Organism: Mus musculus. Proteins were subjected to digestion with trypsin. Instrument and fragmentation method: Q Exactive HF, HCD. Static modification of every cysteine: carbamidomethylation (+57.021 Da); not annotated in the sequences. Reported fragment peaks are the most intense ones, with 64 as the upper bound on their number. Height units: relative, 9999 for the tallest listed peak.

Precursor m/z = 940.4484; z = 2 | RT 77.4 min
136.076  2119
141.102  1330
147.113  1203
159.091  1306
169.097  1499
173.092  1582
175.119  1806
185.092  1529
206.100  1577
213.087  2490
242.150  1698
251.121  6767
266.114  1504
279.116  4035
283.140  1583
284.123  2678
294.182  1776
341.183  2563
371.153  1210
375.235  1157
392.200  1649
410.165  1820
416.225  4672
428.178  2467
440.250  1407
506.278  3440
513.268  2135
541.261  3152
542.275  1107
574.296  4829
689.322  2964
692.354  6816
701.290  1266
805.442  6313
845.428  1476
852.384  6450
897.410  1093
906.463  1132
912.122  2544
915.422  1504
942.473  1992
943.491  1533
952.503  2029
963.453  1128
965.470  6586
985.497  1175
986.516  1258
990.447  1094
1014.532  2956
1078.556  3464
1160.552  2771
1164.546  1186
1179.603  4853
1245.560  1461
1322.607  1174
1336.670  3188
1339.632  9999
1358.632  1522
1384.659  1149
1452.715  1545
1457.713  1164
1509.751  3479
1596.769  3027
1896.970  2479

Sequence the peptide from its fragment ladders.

The precursor at m/z 940.4484, charge 2+, has a neutral mass of 1878.882 Da.

Series: y; read from: C-terminus; start: water plus a proton (19.018):
y1 175.119: +156.101 = R
y ion 416.225: +241.106 = a gap (residues unknown)
y ion 574.296: +158.071 = a gap that fits A + S, or G + T (order open)
y ion 689.322: +115.026 = D
y ion 852.384: +163.062 = Y
y ion 965.470: +113.086 = L/I
y ion 1078.556: +113.086 = L/I
y ion 1179.603: +101.047 = T
y ion 1339.632: +160.029 = C(+57.02)
y ion 1452.715: +113.083 = L/I
y ion 1509.751: +57.036 = G
y ion 1596.769: +87.018 = S
Remainder from the last y ion to MH+: 283.12 = a gap that fits P + W (order open)

b fragments, read from the N-terminus, starting with one proton (1.007):
b2 213.087: +212.080 = a gap that fits D + P (order open)
b3 284.123: +71.036 = A
b4 371.153: +87.030 = S
b5 428.178: +57.025 = G
b6 541.261: +113.083 = L/I
b7 701.290: +160.029 = C(+57.02)
b9 915.422: +214.132 = a gap that fits L/I + T (order open)

The steps fix <212.080>ASGLCTLLYD<158.071><241.106>R, where a mass stands for residues that they leave open. L stands for leucine or isoleucine, which have the same mass.

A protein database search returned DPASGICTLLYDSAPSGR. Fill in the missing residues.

- DP: calculated 212.080, observed 212.080
- SA: calculated 158.069, observed 158.071
- PSG: calculated 241.106, observed 241.106
The whole peptide comes to 1878.878 Da, against 1878.882 measured.

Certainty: confident
Ions assigned: imm(Y) at 136.076, internal-PA-CO at 141.102, internal-PA at 169.097, y1 at 175.119, a2 at 185.092, b2 at 213.087, b3-H2O at 266.114, b3 at 284.123, b4 at 371.153, b5-H2O at 410.165, y4 at 416.225, b5 at 428.178, a6 at 513.268, b6 at 541.261, y6 at 574.296, y7 at 689.322, b7 at 701.290, y8 at 852.384, b9-H2O at 897.410, b9 at 915.422, y9 at 965.470, y10 at 1078.556, y11 at 1179.603, y12-NH3 at 1322.607, y12 at 1339.632, y13 at 1452.715, y14 at 1509.751, y15 at 1596.769